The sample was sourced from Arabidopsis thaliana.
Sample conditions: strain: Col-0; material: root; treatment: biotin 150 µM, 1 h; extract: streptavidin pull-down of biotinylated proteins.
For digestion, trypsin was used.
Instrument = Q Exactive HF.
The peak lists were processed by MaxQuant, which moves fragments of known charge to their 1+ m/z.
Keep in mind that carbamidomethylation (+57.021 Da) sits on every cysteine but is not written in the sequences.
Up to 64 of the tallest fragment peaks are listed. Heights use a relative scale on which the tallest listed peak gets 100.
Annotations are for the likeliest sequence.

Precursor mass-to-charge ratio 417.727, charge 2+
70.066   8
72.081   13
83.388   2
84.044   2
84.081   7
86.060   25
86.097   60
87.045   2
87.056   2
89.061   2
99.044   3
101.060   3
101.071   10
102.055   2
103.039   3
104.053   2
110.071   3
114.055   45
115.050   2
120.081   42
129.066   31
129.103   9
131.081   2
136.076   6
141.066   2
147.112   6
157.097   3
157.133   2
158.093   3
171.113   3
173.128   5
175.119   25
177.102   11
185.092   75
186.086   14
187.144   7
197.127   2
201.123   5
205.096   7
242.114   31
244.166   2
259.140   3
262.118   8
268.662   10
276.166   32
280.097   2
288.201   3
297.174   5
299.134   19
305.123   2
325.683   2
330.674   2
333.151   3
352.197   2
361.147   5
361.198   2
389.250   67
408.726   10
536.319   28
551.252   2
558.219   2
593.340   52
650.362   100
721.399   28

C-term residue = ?
Residue: arginine (R).

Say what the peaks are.
175.12 -> y1, 276.17 -> y2, 389.25 -> y3, 536.32 -> y4, 268.66 -> y4²⁺, 593.34 -> y5, 297.17 -> y5²⁺, 650.36 -> y6, 325.68 -> y6²⁺, 721.40 -> y7, 114.06 -> b1, 185.09 -> b2, 242.11 -> b3, 299.13 -> b4, 158.09 -> y1-NH3, 259.14 -> y2-NH3, 352.20 -> y7-H2O²⁺, 86.06 -> a1, 157.10 -> a2, 408.73 -> prec-H2O²⁺, 87.06 -> internal-GG-CO, 101.07 -> internal-AG-CO, 115.05 -> internal-GG, 129.07 -> internal-AG, 177.10 -> internal-GF-CO, 186.09 -> internal-AGG, 205.10 -> internal-GF, 262.12 -> internal-GGF, 86.10 -> Imm-L/I, 120.08 -> Imm-F

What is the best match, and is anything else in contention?
(ac)-AAGGFLTR [99%]

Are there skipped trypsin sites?
No missed sites.

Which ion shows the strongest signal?
The annotation at m/z 650.362 is y6, which stands for the last 6 residues (GGFLTR), charge 1+.